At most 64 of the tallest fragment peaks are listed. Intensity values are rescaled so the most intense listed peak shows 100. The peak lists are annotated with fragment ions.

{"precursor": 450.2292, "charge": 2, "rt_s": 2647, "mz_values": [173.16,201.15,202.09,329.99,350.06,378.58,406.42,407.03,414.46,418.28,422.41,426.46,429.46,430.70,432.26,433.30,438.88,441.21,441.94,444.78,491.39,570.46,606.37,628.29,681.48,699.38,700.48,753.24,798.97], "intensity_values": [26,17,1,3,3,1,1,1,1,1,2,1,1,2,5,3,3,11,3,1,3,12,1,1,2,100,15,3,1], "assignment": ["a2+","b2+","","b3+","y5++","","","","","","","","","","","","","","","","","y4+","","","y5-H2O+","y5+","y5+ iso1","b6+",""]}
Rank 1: SLEEFFK (confidence 99%)
Modified residues: none
Elemental formula: C43H62N8O13
Theoretical neutral mass: 898.4436 Da
Precursor error: +0.2 ppm
Observed mass: 898.444 Da

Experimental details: This one is from Verticillium longisporum. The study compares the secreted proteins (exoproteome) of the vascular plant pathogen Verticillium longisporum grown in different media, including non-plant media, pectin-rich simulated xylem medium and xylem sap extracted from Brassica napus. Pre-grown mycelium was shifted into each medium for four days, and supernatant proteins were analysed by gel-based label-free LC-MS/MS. Sample conditions: strain: Vl43; material: culture supernatant (exoproteome); medium: simulated xylem medium; time: 4 days in test medium after 4 days pre-culture. The peptides result from digestion with trypsin. Which instrument and fragmentation? LTQ Orbitrap Velos and CID. Low-resolution MS/MS; allow 0.5 m/z on fragment masses.